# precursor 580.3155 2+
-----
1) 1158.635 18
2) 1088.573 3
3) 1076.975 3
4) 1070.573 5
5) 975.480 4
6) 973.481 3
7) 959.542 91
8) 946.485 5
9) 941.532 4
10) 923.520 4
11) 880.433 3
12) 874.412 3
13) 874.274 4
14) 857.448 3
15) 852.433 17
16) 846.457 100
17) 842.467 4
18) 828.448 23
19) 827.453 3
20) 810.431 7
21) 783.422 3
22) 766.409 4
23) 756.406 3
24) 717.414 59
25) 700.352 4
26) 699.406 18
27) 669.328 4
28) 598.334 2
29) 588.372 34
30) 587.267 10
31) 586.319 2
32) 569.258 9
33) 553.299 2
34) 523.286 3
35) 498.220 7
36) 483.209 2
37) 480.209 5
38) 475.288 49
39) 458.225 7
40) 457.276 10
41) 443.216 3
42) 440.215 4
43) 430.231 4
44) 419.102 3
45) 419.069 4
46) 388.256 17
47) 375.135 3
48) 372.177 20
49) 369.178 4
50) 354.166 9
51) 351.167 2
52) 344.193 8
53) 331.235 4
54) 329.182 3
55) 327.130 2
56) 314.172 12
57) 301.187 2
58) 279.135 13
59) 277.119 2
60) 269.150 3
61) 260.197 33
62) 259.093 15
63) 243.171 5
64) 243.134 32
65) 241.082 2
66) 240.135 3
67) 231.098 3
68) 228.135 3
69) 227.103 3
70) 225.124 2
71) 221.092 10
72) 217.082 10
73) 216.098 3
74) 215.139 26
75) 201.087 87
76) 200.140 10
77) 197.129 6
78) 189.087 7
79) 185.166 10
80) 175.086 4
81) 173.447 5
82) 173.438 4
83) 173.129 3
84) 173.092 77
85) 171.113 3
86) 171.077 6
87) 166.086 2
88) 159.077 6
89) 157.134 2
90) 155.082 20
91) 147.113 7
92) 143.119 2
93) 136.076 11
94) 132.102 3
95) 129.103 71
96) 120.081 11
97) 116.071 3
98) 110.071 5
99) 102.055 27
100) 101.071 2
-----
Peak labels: imm. E at 102.055, y1 at 132.102, a2 at 173.092, internal AK at 200.140, b2 at 201.087, internal EL-CO at 215.139, internal SGA at 216.098, internal EL-H2O at 225.124, internal EE-CO at 231.098, internal EE-H2O at 241.082, internal EL at 243.134, y2-NH3 at 243.171, internal EE at 259.093, y2 at 260.197, b3 at 314.172, internal LSGA at 329.182, y3 at 331.235, internal SGAK at 344.193, internal ELE-H2O at 354.166, internal ELE at 372.177, y4 at 388.256, b4 at 443.216, y5-H2O at 457.276, y5 at 475.288, y6 at 588.372, y7-H2O at 699.406, y7 at 717.414, y8-H2O at 828.448, y8 at 846.457, y9-H2O at 941.532, y9 at 959.542, y10-H2O at 1070.573
First choice: AELEELSGAKI
Est. probability: 99%
Not ruled out: none close
Mods: none
Chemical formula: C50H86N12O19
Theoretical neutral mass: 1158.6132 Da
Precursor error: +2.8 ppm
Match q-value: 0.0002
Protein: Isoleucine--tRNA ligase, cytoplasmic (IARS1, P41252)
Location: 485-495
Protein's organism: Homo sapiens

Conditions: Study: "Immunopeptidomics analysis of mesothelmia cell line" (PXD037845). The sample was taken from Homo sapiens. HLA class I immunopeptidome of a patient-derived epithelioid mesothelioma cell line, explored to find candidate tumor antigens (cancer testis antigens, endogenous retrovirus-derived and modified peptides) for vaccines. HLA-I peptides were immunoprecipitated from one cell line and fractionated into 10 pooled RP-HPLC fractions, each analysed by LC-MS/MS. Take into account that no protease digestion was applied to these peptides. These spectra were measured on Orbitrap Fusion.